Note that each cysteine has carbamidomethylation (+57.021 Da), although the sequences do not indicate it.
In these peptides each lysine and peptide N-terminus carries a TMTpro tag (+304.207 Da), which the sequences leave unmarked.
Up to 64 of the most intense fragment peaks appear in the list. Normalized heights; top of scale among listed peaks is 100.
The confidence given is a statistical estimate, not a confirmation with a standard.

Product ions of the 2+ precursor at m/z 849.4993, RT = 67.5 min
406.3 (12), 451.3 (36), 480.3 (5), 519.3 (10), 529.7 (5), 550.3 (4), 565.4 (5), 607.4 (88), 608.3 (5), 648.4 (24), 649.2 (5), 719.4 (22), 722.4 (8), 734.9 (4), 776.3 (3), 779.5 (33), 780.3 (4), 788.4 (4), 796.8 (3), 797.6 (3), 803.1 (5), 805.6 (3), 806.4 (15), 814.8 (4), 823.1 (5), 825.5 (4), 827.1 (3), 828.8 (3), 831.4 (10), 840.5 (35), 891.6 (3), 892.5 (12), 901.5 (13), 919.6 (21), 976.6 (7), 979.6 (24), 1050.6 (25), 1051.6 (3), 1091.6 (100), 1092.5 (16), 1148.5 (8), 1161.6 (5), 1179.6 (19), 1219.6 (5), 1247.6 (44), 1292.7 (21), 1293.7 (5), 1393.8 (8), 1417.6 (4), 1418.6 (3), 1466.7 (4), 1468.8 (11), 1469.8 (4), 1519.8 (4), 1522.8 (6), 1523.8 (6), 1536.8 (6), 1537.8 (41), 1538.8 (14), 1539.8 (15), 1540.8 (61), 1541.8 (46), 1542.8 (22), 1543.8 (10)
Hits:
#1 TIEASLGDGVK 0.99
Theoretical neutral mass: 1696.9856 Da | Precursor error: -0.9 ppm | Intensity explained: 66% | Source protein: N-acetylneuraminate synthase (KY5_4998, A0A291QES1) | Measured neutral mass: 1696.984 Da | Residues the ladder does not order: none
Assigned peaks:
406.3 → b1+
451.3 → y1+
519.3 → b2+
550.3 → y2+
607.4 → y3+
608.3 → y3+ 13C
648.4 → b3+
649.2 → b3+ 13C
719.4 → b4+
722.4 → y4+
779.5 → y5+
780.3 → y5+ 13C
788.4 → b5-H2O+
806.4 → b5+
840.5 → prec-H2O++
891.6 → a6+
892.5 → y6+
901.5 → b6-H2O+
919.6 → b6+
976.6 → b7+
979.6 → y7+
1050.6 → y8+
1051.6 → y8+ 13C
1091.6 → b8+
1092.5 → b8+ 13C
1148.5 → b9+
1161.6 → y9-H2O+
1179.6 → y9+
1219.6 → a10+
1247.6 → b10+
1292.7 → y10+
1293.7 → y10+ 13C

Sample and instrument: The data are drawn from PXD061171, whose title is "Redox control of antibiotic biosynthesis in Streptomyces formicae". Species of origin: Streptomyces formicae. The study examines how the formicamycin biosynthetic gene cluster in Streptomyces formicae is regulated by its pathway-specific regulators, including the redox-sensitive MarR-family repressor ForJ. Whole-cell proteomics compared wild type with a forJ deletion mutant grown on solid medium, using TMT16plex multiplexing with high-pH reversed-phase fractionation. Sample conditions: material: whole-cell biomass; medium: SFM agar; time: 5 days growth. Proteolytic enzyme: trypsin. MS instrument: Orbitrap Eclipse | fragmentation: CID. Low-resolution MS/MS; allow 0.5 m/z on fragment masses.